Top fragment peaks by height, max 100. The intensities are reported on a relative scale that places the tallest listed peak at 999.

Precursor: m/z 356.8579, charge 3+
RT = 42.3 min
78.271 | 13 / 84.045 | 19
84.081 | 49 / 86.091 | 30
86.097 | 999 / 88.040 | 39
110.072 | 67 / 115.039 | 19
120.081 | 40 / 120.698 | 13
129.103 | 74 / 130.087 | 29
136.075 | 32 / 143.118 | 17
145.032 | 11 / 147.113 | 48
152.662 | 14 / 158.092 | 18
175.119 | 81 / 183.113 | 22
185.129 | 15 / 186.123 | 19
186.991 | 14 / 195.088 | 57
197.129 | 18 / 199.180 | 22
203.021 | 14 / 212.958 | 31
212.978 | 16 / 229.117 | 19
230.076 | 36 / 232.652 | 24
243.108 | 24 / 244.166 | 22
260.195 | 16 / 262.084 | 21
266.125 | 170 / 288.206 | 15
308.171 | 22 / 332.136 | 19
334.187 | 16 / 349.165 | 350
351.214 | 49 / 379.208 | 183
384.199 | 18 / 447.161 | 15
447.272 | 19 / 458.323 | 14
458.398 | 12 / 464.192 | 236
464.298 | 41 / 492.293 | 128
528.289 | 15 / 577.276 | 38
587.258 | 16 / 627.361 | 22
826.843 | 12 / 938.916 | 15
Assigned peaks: 86.097 = imm(L/I) | 88.040 = imm(D) | 110.072 = imm(H) | 158.092 = y1-NH3 | 175.119 = y1 | 185.129 = int AL | 195.088 = b2 | 229.117 = int ID | 266.125 = b3 | 332.136 = y2-NH3 | 349.165 = y2 | 351.214 = a4 | 379.208 = b4 | 447.161 = y3-NH3 | 464.192 = y3 | 464.298 = a5 | 492.293 = b5 | 577.276 = y4
Assignment: GHALLIDC(+71.04)R, 99%
Chemical formula: C45H77N15O13S | Calculated monoisotopic mass: 1067.5546 Da | Precursor mass error: -2.5 ppm | Intensity explained: 74% | Protein: Galactokinase (GALK1, A6H768) | Position in protein: 196-204 | Taxon: Bos taurus | Neutral mass: 1067.552 Da

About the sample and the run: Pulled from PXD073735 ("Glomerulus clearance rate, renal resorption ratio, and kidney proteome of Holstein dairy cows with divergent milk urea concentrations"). Source organism: Bos taurus. Conditions of this sample: strain: German Holstein; material: kidney cortex and medulla; medium: total mixed ration, 15% crude protein. Protease for the digest: trypsin. Data acquired on Q Exactive HF.